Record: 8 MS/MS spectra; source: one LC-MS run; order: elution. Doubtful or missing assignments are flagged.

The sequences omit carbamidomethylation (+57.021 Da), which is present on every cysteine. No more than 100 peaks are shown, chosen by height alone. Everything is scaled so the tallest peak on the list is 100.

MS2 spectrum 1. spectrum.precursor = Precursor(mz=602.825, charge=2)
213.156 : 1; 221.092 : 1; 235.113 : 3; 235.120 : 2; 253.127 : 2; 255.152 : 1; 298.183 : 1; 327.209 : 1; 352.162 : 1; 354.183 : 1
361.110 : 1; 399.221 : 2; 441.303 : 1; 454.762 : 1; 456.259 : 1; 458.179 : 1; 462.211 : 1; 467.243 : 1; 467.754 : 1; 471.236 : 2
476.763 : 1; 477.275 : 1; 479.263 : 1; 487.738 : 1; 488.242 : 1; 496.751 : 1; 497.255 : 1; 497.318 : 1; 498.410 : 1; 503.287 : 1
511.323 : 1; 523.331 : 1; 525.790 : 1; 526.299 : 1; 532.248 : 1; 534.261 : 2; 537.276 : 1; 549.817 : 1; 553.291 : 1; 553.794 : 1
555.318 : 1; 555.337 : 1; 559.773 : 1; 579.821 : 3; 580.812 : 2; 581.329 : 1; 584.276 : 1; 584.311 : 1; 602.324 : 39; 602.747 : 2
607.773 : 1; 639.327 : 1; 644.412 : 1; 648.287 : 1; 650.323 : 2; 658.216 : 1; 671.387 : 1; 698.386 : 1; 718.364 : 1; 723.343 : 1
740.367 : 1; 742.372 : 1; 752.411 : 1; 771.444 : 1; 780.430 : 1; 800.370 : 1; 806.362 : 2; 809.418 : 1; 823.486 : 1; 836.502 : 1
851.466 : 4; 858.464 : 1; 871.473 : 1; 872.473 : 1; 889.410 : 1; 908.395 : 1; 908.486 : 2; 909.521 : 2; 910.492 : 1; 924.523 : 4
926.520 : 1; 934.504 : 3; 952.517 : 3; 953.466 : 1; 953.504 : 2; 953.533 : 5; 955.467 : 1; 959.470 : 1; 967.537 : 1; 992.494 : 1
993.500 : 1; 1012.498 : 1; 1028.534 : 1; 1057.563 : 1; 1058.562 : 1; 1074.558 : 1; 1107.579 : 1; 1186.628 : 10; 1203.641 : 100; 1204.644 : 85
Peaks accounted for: 253.127 y2, 650.323 y7, 992.494 y10, 496.751 y10^2+, 553.291 y11^2+, 213.156 b2, 399.221 b4, 555.318 b5, 780.430 b8, 851.466 b9, 952.517 b10, 476.763 b10^2+, 487.738 y10-18^2+, 934.504 b10-18, 467.754 b10-18^2+, 924.523 a10, 488.242 y10-18^2+ iso1, 497.255 y10^2+ iso1, 553.794 y11^2+ iso1, 993.500 y10 iso1
Best candidate: VIGERPAGATPH
P(correct): 0.90
Other contenders: -
Calculated monoisotopic mass: 1203.6360 Da | Intensity explained: 9% | Backbone bonds with an ion: 7 of 11 | Stretches of unproven order: G3-E4, P6-G8, P11-H12

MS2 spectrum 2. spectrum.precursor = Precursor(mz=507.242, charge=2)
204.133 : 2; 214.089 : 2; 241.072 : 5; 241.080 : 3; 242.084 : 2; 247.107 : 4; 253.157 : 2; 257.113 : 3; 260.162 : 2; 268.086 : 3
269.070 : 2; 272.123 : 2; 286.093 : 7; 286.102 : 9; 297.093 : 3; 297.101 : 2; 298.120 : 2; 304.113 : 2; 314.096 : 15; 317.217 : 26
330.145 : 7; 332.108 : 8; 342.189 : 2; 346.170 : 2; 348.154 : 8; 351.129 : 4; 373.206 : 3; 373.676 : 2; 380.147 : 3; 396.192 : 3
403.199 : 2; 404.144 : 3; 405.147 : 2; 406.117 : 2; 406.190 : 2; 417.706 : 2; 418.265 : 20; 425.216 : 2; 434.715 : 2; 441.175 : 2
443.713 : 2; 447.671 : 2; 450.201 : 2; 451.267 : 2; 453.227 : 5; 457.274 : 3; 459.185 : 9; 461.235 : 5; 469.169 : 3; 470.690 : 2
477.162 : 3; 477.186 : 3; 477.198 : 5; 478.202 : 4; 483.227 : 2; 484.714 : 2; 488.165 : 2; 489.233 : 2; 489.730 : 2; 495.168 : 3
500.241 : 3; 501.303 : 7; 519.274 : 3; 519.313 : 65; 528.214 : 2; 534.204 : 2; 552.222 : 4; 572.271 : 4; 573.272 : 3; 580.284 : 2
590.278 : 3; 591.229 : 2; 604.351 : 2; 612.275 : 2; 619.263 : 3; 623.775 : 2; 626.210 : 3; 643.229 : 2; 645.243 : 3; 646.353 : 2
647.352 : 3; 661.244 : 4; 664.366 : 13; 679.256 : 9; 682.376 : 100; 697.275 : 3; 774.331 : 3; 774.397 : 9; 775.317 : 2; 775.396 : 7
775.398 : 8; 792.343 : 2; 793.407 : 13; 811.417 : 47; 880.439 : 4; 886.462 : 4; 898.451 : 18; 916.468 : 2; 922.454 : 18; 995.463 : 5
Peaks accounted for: 204.133 y2, 317.217 y3, 418.265 y4, 519.313 y5, 260.162 y5^2+, 682.376 y6, 811.417 y7, 898.451 y8, 332.108 b3, 495.168 b4, 697.275 b6, 501.303 y5-18, 664.366 y6-18, 793.407 y7-18, 880.439 y8-18, 314.096 b3-18, 477.162 b4-18, 679.256 b6-18, 792.343 b7-18, 304.113 a3, 373.206 int(TTIG), 380.147 int(SEY)
Best candidate: N[+0.9840]SEYTTIGK
P(correct): 0.99
Other contenders: -
Calculated monoisotopic mass: 1012.4713 Da | Intensity explained: 58% | Backbone bonds with an ion: 7 of 8 | Stretches of unproven order: G8-K9

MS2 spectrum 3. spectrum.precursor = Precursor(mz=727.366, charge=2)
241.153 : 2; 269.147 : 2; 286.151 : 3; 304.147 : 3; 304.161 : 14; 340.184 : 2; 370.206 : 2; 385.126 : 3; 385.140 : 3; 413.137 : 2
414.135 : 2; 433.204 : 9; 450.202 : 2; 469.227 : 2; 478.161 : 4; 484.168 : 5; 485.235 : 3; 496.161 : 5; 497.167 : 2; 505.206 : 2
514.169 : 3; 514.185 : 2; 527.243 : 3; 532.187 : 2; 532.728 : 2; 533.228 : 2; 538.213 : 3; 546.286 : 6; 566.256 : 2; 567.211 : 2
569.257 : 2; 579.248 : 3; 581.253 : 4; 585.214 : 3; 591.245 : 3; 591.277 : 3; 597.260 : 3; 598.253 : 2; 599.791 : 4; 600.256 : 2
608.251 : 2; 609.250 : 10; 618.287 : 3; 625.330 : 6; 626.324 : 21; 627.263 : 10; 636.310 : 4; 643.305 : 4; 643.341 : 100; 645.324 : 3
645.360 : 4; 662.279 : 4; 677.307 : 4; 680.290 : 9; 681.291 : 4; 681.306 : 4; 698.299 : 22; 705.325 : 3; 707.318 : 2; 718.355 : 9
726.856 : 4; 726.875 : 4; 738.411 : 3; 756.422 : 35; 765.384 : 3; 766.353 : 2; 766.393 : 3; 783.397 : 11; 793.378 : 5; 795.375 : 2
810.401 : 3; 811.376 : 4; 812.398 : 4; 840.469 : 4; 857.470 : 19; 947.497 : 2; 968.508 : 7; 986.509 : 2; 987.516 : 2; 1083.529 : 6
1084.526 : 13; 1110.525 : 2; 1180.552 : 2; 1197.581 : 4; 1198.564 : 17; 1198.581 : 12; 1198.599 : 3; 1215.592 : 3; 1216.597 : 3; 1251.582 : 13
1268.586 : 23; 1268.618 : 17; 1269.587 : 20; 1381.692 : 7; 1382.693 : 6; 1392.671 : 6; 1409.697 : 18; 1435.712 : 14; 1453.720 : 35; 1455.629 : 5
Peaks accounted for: none made
Best candidate: no confident match

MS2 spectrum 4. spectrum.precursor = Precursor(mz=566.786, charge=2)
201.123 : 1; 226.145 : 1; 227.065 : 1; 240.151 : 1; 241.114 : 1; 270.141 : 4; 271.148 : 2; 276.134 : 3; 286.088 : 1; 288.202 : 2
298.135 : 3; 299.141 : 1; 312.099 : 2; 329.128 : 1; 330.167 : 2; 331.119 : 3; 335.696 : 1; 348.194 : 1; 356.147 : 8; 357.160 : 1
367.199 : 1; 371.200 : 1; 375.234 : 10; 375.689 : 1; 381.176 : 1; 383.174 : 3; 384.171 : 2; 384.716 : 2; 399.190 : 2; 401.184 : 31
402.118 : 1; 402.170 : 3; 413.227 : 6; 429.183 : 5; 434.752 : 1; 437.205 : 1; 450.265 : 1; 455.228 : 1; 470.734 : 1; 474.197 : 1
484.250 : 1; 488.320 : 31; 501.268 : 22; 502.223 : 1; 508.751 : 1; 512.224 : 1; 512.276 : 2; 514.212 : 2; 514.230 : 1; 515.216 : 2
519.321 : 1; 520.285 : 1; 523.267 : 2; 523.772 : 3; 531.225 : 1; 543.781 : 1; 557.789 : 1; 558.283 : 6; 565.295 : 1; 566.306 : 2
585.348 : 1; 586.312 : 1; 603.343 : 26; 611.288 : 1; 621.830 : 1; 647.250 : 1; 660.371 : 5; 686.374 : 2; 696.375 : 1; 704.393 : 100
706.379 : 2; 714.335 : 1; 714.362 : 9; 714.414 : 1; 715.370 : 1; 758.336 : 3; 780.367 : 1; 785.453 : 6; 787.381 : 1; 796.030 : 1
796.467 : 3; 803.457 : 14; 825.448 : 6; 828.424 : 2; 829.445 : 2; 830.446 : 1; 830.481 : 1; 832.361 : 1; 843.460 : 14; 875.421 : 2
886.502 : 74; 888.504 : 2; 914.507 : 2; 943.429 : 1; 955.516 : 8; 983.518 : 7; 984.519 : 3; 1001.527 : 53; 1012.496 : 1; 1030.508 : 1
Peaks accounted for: 288.202 y2, 375.234 y3, 488.320 y4, 603.343 y5, 704.393 y6, 803.457 y7, 886.502 y8, 1001.527 y9, 501.268 y9^2+, 429.183 b4, 758.336 b7, 586.312 y5-17, 686.374 y6-18, 785.453 y7-18, 434.752 y8-18^2+, 983.518 y9-18, 312.099 b3-18, 512.224 b5-18, 401.184 a4, 557.789 precursor-18^2+, 558.283 precursor-17^2+, 201.123 int(VT), 330.167 int(TDL), 399.190 int(DT[-18.0106]VT), 984.519 y9-18 iso1
Best candidate: MDT[-18.0106]VTDLSLR
P(correct): 0.90
Other contenders: -
Calculated monoisotopic mass: 1131.5594 Da | Intensity explained: 71% | Backbone bonds with an ion: 8 of 9 | Stretches of unproven order: L9-R10

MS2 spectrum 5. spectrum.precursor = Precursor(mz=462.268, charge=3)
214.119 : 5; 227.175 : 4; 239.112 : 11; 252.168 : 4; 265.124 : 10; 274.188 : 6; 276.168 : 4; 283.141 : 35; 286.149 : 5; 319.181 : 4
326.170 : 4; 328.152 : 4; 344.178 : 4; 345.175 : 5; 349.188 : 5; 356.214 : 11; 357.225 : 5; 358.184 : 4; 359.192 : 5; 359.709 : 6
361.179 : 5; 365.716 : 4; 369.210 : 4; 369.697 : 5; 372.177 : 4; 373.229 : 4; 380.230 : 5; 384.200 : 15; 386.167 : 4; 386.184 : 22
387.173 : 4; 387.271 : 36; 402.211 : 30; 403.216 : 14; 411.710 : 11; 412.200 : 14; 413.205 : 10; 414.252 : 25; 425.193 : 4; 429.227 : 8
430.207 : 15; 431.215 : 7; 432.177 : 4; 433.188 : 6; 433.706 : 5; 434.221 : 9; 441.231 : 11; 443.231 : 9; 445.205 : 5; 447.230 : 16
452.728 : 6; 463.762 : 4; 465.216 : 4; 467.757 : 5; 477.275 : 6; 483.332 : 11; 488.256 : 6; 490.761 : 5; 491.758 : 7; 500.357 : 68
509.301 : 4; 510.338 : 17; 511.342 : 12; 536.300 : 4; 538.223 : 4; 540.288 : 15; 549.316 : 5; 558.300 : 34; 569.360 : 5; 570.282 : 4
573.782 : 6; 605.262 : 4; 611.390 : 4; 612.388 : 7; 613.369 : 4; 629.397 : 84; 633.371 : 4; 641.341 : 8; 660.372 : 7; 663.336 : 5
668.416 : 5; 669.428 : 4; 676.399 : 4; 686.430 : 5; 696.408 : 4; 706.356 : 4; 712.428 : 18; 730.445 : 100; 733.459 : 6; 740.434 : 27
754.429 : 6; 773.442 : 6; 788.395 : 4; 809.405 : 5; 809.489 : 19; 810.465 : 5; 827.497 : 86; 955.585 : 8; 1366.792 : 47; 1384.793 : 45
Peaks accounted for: 274.188 y2, 387.271 y3, 500.357 y4, 629.397 y5, 730.445 y6, 827.497 y7, 414.252 y7^2+, 955.585 y8, 283.141 b3, 430.207 b4, 558.300 b5, 443.231 b8^2+, 483.332 y4-17, 611.390 y5-18, 712.428 y6-18, 809.489 y7-18, 810.465 y7-17, 412.200 b4-18, 540.288 b5-18, 319.181 b6-18^2+, 369.697 b7-18^2+, 434.221 b8-18^2+, 490.761 b9-18^2+, 402.211 a4, 1384.793 precursor, 227.175 int(LL), 276.168 int(FK), 326.170 int(TEL-18), 328.152 int(PTE), 344.178 int(TEL), 441.231 int(PTEL), 403.216 a4 iso1, 431.215 b4 iso1
Best candidate: QAT[-18.0106]FKPTELLVR
P(correct): 0.80
Other contenders: something unlisted (prob. 0.20)

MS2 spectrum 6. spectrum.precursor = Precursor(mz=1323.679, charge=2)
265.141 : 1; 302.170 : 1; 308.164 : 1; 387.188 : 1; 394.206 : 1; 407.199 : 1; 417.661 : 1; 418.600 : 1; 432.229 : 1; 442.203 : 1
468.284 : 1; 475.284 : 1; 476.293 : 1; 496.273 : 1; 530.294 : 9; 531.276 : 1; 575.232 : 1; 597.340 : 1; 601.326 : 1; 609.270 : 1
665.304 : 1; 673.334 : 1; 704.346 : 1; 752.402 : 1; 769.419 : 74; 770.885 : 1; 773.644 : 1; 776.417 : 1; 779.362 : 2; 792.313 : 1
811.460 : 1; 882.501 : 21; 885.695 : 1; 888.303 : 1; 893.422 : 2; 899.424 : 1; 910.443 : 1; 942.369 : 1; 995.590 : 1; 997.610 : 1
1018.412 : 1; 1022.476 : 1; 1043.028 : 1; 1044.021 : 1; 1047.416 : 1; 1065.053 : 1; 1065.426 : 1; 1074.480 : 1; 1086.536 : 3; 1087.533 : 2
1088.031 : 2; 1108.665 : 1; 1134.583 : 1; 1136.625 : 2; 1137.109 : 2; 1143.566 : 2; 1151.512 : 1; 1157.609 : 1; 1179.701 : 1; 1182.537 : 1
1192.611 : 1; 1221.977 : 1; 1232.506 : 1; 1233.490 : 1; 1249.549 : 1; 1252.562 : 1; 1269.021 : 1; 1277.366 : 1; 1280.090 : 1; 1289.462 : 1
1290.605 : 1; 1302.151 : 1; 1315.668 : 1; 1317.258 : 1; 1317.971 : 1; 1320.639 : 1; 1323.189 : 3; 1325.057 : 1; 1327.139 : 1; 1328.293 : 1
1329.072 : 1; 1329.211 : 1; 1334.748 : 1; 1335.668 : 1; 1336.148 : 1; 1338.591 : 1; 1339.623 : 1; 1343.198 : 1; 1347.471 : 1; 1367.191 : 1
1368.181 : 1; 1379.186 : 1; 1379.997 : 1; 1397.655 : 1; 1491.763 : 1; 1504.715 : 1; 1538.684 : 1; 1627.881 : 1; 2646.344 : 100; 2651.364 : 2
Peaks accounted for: 530.294 y5, 601.326 y6, 769.419 y8, 882.501 y9, 995.590 y10, 1108.665 y11, 1179.701 y12, 1043.028 y20^2+, 1086.536 y21^2+, 1192.611 y23^2+, 475.284 b4, 893.422 b8, 1338.591 b12, 1538.684 b14, 302.170 y3-17, 752.402 y8-17, 704.346 b6-18, 2646.344 precursor
Best candidate: YVVISCGNQETSEALLIPAANPTAK
P(correct): 0.90
Other contenders: -
Calculated monoisotopic mass: 2645.3371 Da | Intensity explained: 75% | Backbone bonds with an ion: 12 of 24 | Stretches of unproven order: Y1-V2, V3-I4, C6-N8, Q9-S12, P18-A19, N21-K25

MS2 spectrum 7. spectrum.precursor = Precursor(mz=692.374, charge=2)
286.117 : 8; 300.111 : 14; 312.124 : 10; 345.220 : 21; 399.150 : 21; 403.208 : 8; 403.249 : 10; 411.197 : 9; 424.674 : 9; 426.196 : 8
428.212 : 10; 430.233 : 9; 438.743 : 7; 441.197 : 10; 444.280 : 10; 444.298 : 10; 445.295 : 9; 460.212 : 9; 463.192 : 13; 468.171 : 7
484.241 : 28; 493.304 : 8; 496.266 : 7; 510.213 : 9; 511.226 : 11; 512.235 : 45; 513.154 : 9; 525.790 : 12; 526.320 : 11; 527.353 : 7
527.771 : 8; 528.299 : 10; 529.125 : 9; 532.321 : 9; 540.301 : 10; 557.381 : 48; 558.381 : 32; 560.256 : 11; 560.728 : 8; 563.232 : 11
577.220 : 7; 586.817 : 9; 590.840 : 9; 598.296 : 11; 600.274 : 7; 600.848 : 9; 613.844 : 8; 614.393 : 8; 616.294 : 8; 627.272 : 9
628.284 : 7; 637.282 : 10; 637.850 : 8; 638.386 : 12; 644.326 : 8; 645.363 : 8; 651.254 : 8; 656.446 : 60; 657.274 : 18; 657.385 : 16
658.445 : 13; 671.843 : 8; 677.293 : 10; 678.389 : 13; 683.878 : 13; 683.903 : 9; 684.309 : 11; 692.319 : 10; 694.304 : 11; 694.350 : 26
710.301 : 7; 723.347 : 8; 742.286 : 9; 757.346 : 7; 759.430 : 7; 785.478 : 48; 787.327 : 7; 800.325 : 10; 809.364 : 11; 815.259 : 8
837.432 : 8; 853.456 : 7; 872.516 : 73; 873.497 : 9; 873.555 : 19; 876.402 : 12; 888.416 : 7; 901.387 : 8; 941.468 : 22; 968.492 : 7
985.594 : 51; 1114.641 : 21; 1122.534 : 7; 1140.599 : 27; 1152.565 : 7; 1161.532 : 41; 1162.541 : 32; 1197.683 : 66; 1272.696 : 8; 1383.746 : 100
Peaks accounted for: 345.220 y3, 444.298 y4, 557.381 y5, 656.446 y6, 785.478 y7, 872.516 y8, 985.594 y9, 493.304 y9^2+, 1114.641 y10, 1197.683 y11, 399.150 b4, 512.235 b5, 590.840 y11-17^2+, 710.301 b7-18, 809.364 b8-18, 484.241 a5, 683.878 precursor-17^2+, 1383.746 precursor, 441.197 int(DT[-18.0106]EI), 558.381 y5 iso1
Best candidate: ADT[-18.0106]EISEVLVLGR
P(correct): 0.80
Other contenders: AD[-18.0106]TEISEVLVLGR (prob. 0.05); something unlisted (prob. 0.15)
Too few site-determining ions to place the modification firmly.

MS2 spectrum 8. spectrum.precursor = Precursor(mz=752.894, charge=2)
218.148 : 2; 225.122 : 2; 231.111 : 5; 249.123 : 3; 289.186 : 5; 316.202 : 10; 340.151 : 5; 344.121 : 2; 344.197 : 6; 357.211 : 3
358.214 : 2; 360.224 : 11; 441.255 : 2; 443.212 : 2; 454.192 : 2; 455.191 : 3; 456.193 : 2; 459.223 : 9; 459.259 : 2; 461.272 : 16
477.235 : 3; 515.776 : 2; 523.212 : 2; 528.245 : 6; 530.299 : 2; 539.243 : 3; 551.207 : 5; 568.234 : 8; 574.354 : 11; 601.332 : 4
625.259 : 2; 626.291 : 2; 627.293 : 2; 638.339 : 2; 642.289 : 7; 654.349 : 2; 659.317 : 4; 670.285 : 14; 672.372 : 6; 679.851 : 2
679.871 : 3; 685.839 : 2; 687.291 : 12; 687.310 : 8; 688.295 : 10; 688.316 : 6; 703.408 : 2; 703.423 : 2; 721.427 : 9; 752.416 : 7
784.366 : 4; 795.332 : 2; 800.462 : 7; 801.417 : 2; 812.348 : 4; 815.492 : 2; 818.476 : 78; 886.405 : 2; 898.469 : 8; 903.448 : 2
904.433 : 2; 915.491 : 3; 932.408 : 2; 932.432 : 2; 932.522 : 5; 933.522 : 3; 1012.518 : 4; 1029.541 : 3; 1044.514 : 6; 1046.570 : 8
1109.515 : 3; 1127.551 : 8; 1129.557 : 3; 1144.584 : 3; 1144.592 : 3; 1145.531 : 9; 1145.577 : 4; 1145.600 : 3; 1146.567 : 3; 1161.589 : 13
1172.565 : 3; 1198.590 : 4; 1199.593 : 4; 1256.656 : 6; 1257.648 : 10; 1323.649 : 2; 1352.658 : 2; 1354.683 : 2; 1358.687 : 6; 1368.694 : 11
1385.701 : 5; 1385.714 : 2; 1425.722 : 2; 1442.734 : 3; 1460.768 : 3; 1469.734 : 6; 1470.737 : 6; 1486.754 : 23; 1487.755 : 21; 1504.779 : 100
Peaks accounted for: 218.148 y2, 289.186 y3, 360.224 y4, 461.272 y5, 574.354 y6, 721.427 y7, 818.476 y8, 932.522 y9, 1046.570 y10, 1161.589 y11, 231.111 b2, 344.197 b3, 459.223 b4, 687.310 b6, 784.366 b7, 1044.514 b9, 1145.577 b10, 1358.687 b13, 703.408 y7-18, 800.462 y8-18, 915.491 y9-17, 1029.541 y10-17, 1144.584 y11-17, 1256.656 y12-18, 1257.648 y12-17, 670.285 b6-17, 1127.551 b10-18, 1198.590 b11-18, 1199.593 b11-17, 316.202 a3, 659.317 a6, 1504.779 precursor, 344.121 int(DNN), 357.211 int(LTAA), 358.214 int(PFL), 459.259 int(PFLT), 530.299 int(PFLTA), 601.332 int(PFLTAA), 688.316 b6 iso1, 933.522 y9 iso1
Best candidate: FT[-18.0106]LDNNPFLTAAAK
P(correct): 0.65
Other contenders: FTLD[-18.0106]NNPFLTAAAK (prob. 0.05); something unlisted (prob. 0.30)
Too few site-determining ions to place the modification firmly.

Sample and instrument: The sample was obtained from Caulobacter vibrioides NA1000. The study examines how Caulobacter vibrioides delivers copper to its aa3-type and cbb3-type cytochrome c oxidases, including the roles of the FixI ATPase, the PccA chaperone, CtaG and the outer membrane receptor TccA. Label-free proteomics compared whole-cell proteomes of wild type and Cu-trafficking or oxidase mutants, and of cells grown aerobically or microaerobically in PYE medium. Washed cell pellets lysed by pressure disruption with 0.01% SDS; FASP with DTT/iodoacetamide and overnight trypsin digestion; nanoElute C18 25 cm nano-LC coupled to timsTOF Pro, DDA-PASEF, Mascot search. The sample: strain: NA1000; material: whole cells. The proteins were cleaved with trypsin. Mass spectrometer used: timsTOF Pro.